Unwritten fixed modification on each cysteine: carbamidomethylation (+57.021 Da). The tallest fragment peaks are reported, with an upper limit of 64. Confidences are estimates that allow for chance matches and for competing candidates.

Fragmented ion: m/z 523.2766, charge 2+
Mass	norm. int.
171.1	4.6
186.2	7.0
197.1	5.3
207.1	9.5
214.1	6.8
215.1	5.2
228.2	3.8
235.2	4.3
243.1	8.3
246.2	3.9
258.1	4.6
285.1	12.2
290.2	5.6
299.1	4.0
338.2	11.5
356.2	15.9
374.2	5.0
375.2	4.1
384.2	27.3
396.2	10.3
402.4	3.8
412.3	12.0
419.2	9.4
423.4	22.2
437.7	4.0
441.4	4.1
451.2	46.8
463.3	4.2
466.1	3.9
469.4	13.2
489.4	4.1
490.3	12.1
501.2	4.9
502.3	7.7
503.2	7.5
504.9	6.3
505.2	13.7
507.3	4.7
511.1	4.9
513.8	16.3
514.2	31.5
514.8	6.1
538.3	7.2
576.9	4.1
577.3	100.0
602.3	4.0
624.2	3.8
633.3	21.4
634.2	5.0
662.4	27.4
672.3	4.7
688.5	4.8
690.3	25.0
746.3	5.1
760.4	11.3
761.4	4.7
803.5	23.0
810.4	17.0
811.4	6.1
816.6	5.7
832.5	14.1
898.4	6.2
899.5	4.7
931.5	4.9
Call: ELLISAEDR (0.99)
PTMs: none; Chemical formula: C44H76N12O17; Calculated mass: 1044.5451 Da; Error: -6.2 ppm; Bonds covered: 6 of 8; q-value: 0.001; Protein match: Non-specific serine/threonine protein kinase (AB1Y20_014301, A0AB34IFE2); Species: Prymnesium parvum
Marked peaks:
243.1 b2+
290.2 y2+
338.2 b3-H2O+
356.2 b3+
419.2 y3+
451.2 b4-H2O+
469.4 b4+
490.3 y4+
514.2 precursor-H2O++
538.3 b5-H2O+
577.3 y5+
690.3 y6+
803.5 y7+

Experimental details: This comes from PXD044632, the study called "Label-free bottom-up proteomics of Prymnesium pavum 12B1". Origin (species): Prymnesium parvum. Recorded for this sample: strain: 12B1; material: lyophilized cell pellet; extract: tryptic peptides (urea/SDS lysate). Proteins were proteolysed with trypsin. The fragmentation method was CID, and the measurements were made on Orbitrap Fusion. Fragments were measured at unit resolution, so match them within 0.5 m/z.